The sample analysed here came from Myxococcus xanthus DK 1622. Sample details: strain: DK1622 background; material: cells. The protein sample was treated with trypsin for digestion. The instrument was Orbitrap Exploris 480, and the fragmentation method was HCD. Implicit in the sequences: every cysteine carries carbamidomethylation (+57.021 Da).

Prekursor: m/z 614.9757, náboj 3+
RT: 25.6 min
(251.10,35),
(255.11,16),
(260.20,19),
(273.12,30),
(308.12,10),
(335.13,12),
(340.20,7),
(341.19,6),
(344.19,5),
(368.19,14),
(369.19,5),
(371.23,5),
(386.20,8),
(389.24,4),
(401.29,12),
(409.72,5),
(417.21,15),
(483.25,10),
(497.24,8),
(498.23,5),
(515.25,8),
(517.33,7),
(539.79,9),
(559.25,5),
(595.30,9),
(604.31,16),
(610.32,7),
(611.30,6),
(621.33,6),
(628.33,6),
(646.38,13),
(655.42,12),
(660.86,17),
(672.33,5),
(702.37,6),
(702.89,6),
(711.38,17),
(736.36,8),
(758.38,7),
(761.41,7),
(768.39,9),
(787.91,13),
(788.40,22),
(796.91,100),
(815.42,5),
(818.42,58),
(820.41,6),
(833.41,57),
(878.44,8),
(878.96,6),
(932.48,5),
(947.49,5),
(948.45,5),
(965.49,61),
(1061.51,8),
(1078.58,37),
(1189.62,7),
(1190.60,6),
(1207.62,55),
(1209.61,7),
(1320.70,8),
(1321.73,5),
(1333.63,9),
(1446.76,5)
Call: SYGNTIELFGDEKEIK (prob. 99%)
Modifications: none | Chemical formula: C82H127N19O29 | Monoisotopic mass: 1841.9047 Da | Precursor mass error: +0.3 ppm | Bond coverage: 13 of 15 | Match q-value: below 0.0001 | From protein: Tryptophan--tRNA ligase (trpS, Q1D5P9) | Organism: Myxococcus xanthus | Precursor neutral mass: 1841.905 Da
Annotated peaks: y14++ at 796.91; y8 at 965.49; y7 at 818.42; y10 at 1207.62; y9 at 1078.58; b2 at 251.10; internal GNT at 273.12; y14-NH3++ at 788.40; y2 at 260.20; y12++ at 711.38; y11++ at 660.86; y10++ at 604.31; internal GNT-H2O at 255.11; y14-H2O++ at 787.91; y5 at 646.38; internal YGN at 335.13; y8++ at 483.25; b3 at 308.12; y9++ at 539.79; y10-H2O++ at 595.30; internal GNTI at 386.20; y11 at 1320.70; y10-H2O at 1189.62; y6 at 761.41; y4 at 517.33; y10-NH3 at 1190.60; y12-H2O++ at 702.37; y3-H2O at 371.23; y3 at 389.24